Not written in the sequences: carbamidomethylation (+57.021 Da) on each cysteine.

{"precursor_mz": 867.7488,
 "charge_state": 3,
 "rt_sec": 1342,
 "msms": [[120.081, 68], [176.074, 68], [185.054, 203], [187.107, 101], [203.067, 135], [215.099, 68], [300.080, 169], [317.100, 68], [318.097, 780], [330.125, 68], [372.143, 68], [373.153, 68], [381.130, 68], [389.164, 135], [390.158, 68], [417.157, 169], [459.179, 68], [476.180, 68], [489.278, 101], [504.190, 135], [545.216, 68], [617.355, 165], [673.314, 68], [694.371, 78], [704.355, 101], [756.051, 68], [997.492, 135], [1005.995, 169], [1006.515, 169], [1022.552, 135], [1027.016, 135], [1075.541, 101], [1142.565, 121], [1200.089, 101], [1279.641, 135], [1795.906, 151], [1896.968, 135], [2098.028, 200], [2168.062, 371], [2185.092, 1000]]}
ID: DSDVSSNTFQLQQEYLEKEKVN
Match probability: 99%
Elemental formula: C111H173N29O43
Error: +0.1 ppm
Share of listed intensity explained: 79%
Bonds covered: 11 of 21
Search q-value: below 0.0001
Explained peaks:
y18	2185.092
b3	318.097
y18-NH3	2168.062
b2-H2O	185.054
y17	2098.028
b3-H2O	300.080
b4	417.157
y16^2	1005.995
y5	617.355
y14	1795.906
y8	1022.552
y15	1896.968
b2	203.067
a4	389.164
b5	504.190
y16-NH3^2	997.492
y10	1279.641
y19^2	1142.565
int. VS	187.107
y11^2	704.355
y20^2	1200.089
imm. F	120.081
y2-NH3	215.099
int. SSNT	390.158

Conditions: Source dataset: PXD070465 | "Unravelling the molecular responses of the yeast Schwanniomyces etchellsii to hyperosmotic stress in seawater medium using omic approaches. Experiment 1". The sample: organism: Schwanniomyces etchellsii; strain: CECT 11406; material: yeast cells. Proteins were subjected to digestion with trypsin. Measured on TripleTOF 6600+.